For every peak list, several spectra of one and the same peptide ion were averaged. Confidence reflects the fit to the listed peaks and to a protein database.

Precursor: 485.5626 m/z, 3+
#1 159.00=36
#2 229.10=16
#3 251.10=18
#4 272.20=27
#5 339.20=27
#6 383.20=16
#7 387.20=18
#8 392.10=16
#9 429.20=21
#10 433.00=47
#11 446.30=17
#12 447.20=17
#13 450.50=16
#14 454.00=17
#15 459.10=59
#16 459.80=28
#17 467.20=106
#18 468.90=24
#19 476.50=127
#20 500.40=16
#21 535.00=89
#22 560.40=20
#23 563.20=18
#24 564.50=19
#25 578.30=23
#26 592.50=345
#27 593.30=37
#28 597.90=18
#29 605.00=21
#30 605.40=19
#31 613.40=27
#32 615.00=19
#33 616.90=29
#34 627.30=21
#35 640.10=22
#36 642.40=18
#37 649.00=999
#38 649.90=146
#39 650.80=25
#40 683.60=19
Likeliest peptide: SALDLYDFM[+15.9949]AHR
Certainty: confident, 99%
Modified residues: oxidation on M9; Molecular formula: C64H95N17O20S; Monoisotopic mass: 1453.6660 Da; Matched intensity: 58%; Protein match: Ubiquitin carboxyl-terminal hydrolase 15 (ubp15, Q9UTT1); Residues the ladder does not order: S1-A2, L5-D7, F8-R12
Annotated peaks: 649.00 [y10^2+], 592.50 [y9^2+], 535.00 [y8^2+], 159.00 [b2], 339.20 [y5^2+], 272.20 [b3]

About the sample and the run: Organism of origin: Schizosaccharomyces pombe. For these spectra the fragmentation method was CID. Fragment masses are of low resolution, good to about 0.5 m/z.